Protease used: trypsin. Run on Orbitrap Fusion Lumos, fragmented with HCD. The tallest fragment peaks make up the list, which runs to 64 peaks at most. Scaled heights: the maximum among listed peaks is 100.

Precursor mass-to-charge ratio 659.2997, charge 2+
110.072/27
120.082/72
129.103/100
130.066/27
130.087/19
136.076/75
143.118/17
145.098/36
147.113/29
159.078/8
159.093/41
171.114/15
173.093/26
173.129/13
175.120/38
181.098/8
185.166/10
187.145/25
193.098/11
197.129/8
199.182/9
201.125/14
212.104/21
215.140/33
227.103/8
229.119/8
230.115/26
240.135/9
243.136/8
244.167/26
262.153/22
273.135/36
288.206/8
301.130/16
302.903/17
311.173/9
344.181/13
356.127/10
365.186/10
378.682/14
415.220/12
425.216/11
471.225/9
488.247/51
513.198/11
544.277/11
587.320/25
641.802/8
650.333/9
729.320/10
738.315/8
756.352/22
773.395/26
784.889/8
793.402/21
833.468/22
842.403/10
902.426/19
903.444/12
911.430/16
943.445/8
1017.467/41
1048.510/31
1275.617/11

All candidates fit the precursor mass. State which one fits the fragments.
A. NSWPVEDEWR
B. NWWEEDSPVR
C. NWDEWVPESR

Answer: C, NWDEWVPESR. For the b and y ions, the match counts are 1 for A, 3 for B and 7 for C.

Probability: 0.99
Fragment matches:
ion	m/z
immonium W	159.093
y(1)	175.120
y(2)	262.153
a(2)	273.135
b(2)	301.130
y(4)-NH3	471.225
y(4)	488.247
y(5)	587.320
y(6)	773.395
y(8)	1017.467